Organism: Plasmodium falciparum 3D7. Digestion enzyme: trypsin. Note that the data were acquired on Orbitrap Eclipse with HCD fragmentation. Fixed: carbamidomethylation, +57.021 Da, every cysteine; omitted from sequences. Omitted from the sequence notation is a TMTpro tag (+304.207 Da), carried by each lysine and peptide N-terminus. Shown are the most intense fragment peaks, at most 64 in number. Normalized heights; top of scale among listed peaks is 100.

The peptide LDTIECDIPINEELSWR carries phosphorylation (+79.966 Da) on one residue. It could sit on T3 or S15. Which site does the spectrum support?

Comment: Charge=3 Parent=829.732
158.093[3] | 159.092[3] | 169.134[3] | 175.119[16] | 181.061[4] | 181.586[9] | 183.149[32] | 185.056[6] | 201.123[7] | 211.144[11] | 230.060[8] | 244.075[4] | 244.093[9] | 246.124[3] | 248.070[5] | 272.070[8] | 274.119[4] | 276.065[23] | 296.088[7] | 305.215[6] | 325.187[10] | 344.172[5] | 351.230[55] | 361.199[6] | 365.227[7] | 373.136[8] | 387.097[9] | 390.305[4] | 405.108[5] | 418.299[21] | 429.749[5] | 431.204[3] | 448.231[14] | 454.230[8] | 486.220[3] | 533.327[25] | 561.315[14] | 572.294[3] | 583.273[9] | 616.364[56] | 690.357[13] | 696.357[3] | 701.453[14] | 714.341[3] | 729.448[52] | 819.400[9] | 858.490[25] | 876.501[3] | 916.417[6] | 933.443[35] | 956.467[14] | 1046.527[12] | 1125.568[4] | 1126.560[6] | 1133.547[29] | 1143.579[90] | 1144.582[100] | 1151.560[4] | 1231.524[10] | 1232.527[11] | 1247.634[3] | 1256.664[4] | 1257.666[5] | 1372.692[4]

The peptide is LDT[+79.9663]IECDIPINEELSWR; the site is T3. There is a fit between y7 at 933.443, b5 at 956.467 and y9 at 1143.579 and T3, and none between y7 at 933.443, b5 at 956.467 and y9 at 1143.579 and S15.

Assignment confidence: 0.99
Fragment matches:
- 1144.582: y9 isotope
- 1143.579: y9
- 616.364: b3-H3PO4
- 729.448: b4-H3PO4
- 933.443: y7
- 183.149: internal-IP-CO
- 1133.547: b7-H3PO4
- 533.327: b2
- 858.490: b5-H3PO4
- 276.065: internal-CD
- 418.299: b1
- 175.119: y1
- 956.467: b5
- 561.315: y4
- 448.231: y3
- 690.357: y5
- 1046.527: y8
- 1232.527: b7 isotope
- 211.144: internal-IP
- 1231.524: b7
- 325.187: internal-PIN
- 387.097: internal-ECD-H2O
- 244.093: internal-NE
- 583.273: internal-PINEE
- 819.400: y6
- 373.136: internal-NEE
- 454.230: internal-PINE
- 201.123: internal-LS
- 916.417: y7-NH3
- 1126.560: y9-NH3
- 361.199: y2
- 305.215: whole tag
- 405.108: internal-ECD
- 1257.666: y10 isotope
- 248.070: internal-CD-CO
- 344.172: y2-NH3
- 390.305: a1
- 274.119: internal-SW
- 1125.568: y9-H2O
- 1256.664: y10
- 714.341: b3
- 696.357: internal-PINEEL
- 572.294: y9++
- 158.093: y1-NH3
- 431.204: y3-NH3
- 159.092: imm. W
- 246.124: internal-SW-CO
- 486.220: internal-INEE